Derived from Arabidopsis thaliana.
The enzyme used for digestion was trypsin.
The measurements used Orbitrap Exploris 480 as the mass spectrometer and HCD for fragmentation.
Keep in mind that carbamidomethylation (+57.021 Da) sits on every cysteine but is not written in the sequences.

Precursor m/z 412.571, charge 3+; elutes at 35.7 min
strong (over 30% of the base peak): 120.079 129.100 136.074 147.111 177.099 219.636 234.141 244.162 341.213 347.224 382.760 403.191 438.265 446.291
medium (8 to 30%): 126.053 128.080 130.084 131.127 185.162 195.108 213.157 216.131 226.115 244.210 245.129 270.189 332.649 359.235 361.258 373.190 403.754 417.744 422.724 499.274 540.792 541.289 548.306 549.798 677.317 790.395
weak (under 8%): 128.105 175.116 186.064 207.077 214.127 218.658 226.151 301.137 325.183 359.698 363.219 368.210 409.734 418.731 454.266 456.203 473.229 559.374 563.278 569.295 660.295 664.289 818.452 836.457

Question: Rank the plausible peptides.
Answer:
* GFKETNLVISK (99%)

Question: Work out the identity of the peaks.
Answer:
* 234.141 = y(2)+
* 129.100 = y(1)-H2O+
* 347.224 = y(3)+
* 147.111 = y(1)+
* 120.079 = immonium F
* 177.099 = a(2)+
* 446.291 = y(4)+
* 677.317 = b(6)+
* 130.084 = y(1)-NH3+
* 216.131 = y(2)-H2O+
* 790.395 = b(7)+
* 473.229 = internal KETN
* 559.374 = y(5)+
* 660.295 = b(6)-NH3+
* 563.278 = b(5)+

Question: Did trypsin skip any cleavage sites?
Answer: 1: after K3.